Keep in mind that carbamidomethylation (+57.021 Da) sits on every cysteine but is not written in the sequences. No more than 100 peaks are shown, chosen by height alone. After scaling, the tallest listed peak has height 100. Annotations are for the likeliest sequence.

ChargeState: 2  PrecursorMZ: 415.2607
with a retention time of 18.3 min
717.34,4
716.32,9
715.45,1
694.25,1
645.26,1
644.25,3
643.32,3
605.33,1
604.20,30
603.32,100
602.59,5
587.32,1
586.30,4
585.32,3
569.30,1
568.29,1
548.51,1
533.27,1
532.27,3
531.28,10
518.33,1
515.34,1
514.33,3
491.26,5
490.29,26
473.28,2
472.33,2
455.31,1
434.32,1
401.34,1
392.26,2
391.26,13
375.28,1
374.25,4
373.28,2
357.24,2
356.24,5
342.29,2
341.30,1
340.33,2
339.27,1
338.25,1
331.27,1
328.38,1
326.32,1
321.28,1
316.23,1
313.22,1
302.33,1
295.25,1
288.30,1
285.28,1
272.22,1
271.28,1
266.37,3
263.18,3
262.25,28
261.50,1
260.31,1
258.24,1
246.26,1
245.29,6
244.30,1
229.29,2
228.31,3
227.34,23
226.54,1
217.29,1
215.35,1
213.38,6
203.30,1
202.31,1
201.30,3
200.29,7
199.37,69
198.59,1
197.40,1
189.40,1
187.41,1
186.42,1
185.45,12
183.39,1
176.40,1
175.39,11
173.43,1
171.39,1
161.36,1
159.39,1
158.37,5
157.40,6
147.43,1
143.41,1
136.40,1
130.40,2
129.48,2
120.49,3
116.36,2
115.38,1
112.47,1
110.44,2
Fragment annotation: 175.39: y1; 262.25: y2; 391.26: y3; 490.29: y4; 603.32: y5; 716.32: y6; 227.34: b2; 340.33: b3; 374.25: y3-NH3; 473.28: y4-NH3; 585.32: y5-H2O; 586.30: y5-NH3; 199.37: a2; 375.28: y3-NH3+i; 392.26: y3+i; 491.26: y4+i; 587.32: y5-NH3+i; 604.20: y5+i; 717.34: y6+i
Potential peptides:
1. LILVESR | 0.90
Modifications: none
Chemical formula: C37H68N10O11
Calculated monoisotopic mass: 828.5069 Da
Backbone bonds with an ion: 6 of 6
Stretches of unproven order: none

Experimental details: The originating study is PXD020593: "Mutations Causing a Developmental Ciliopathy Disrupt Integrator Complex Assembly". Species in the dataset: Drosophila melanogaster and Homo sapiens. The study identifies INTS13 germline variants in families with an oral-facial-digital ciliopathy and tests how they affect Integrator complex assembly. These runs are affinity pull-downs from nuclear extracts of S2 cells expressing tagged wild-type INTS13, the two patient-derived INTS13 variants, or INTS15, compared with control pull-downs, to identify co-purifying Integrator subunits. Nuclear extracts, anti-FLAG agarose immunoprecipitation, S-Trap digestion with trypsin; nanoLC-MS/MS on C18 PepMap column, Orbitrap Fusion, positive mode top-speed DDA with ion-trap CID MS/MS, label free. The sample: strain: S2. Digestion enzyme: trypsin. The instrument in this experiment was Orbitrap Fusion. Fragment tolerance: 0.5 m/z.